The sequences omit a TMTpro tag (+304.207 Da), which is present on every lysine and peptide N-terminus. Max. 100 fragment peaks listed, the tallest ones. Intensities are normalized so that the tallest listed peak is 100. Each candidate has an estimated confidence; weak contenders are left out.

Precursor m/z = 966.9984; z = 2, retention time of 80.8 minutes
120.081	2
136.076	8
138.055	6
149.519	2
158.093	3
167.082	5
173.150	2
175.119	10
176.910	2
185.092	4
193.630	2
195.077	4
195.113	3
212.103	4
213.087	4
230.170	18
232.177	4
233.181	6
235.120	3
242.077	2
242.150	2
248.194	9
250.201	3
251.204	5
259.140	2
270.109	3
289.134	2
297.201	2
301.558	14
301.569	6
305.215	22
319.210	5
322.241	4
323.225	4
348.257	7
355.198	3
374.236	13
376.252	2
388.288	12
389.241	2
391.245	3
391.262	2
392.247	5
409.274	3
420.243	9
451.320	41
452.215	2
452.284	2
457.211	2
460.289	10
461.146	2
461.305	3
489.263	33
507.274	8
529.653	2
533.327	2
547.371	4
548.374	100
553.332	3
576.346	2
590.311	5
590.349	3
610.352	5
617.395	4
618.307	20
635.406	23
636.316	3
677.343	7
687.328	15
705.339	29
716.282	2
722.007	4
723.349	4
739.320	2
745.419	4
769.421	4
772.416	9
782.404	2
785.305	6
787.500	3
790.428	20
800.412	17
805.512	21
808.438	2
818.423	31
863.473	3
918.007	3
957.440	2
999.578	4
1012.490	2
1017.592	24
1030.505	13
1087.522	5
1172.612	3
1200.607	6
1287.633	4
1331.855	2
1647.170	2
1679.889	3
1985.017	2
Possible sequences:
  SDES(ph)LPDGLSPK, 0.70
  S(ph)DESLPDGLSPK, 0.25
The peaks do not settle the modification site.
Protein: RING finger protein 214 (Rnf214, Q8BFU3); Location: 27-38; Species: Mus musculus
Annotated peaks, taking the likeliest candidate: [(167.082, "int(SP-H2O)"), (185.092, "int(SP)"), (213.087, "int(PD)"), (270.109, "int(PDG)"), (305.215, "cleaved tag"), (355.198, "int(GLSP)"), (392.247, "b1"), (451.320, "y1"), (489.263, "b2-H2O"), (507.274, "b2"), (548.374, "y2"), (617.395, "y3-H2O"), (618.307, "b3-H2O"), (635.406, "y3"), (636.316, "b3"), (705.339, "b4-H3PO4"), (785.305, "b4-H2O"), (787.500, "y5-H2O"), (805.512, "y5"), (818.423, "b5-H3PO4"), (918.007, "parent-H3PO4++"), (999.578, "y7-H2O"), (1017.592, "y7"), (1030.505, "b7-H3PO4"), (1087.522, "b8-H3PO4"), (1200.607, "b9-H3PO4"), (1287.633, "b10-H3PO4")]

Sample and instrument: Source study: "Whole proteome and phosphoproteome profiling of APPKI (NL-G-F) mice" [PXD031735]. The sample under study is from Mus musculus. Conditions of this sample: material: brain. Protein cleavage by trypsin. Instrument = Q Exactive HF; fragmentation = HCD.